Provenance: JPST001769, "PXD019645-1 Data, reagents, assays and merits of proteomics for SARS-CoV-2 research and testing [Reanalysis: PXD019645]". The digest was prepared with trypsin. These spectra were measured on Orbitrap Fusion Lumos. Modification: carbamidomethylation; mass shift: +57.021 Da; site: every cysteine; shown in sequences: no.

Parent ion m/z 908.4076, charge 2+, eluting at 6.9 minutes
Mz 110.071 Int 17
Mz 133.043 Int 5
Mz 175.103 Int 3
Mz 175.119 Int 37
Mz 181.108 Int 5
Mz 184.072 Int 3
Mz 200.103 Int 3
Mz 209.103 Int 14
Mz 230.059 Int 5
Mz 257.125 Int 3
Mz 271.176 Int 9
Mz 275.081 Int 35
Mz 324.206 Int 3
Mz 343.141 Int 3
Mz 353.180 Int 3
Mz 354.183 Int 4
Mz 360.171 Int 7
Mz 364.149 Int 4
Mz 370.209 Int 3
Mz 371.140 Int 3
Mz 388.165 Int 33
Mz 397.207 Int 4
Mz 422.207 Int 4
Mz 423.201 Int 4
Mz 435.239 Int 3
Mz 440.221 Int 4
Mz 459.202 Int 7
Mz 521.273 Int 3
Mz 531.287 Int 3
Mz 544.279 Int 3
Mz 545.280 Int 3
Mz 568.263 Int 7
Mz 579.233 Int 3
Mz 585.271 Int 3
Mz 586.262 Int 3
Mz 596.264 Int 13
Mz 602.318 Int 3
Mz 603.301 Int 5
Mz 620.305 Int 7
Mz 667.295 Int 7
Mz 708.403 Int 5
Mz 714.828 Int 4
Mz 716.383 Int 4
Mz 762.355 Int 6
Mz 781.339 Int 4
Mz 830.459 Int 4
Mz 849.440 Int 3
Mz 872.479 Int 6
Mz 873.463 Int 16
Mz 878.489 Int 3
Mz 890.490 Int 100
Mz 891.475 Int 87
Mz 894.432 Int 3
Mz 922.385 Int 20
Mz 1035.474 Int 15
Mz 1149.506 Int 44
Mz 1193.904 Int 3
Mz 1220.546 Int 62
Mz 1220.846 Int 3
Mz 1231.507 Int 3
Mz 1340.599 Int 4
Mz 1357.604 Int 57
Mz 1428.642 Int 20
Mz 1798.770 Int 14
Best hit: CNLAHANLCCANLER
P(correct): 99%
Other possibilities: n/a
Modifications: only the fixed ones; Share of listed intensity explained: 56%; Backbone bonds with an ion: 11 of 14; Neutral mass: 1814.801 Da; Order not shown by the fragments: C1-N2, N12-E14
Matched peaks: 110.071 -> immonium H, 133.043 -> a1, 175.119 -> y1, 181.108 -> int(AH-CO), 209.103 -> int(AH), 275.081 -> b2, 360.171 -> a3, 371.140 -> b3-NH3, 388.165 -> b3, 459.202 -> b4, 531.287 -> y4, 568.263 -> a5, 579.233 -> b5-NH3, 596.264 -> b5, 602.318 -> y5, 667.295 -> b6, 714.828 -> y12++, 762.355 -> y6, 781.339 -> b7, 894.432 -> b8, 922.385 -> y7, 1035.474 -> y8, 1149.506 -> y9, 1220.546 -> y10, 1340.599 -> y11-NH3, 1357.604 -> y11, 1428.642 -> y12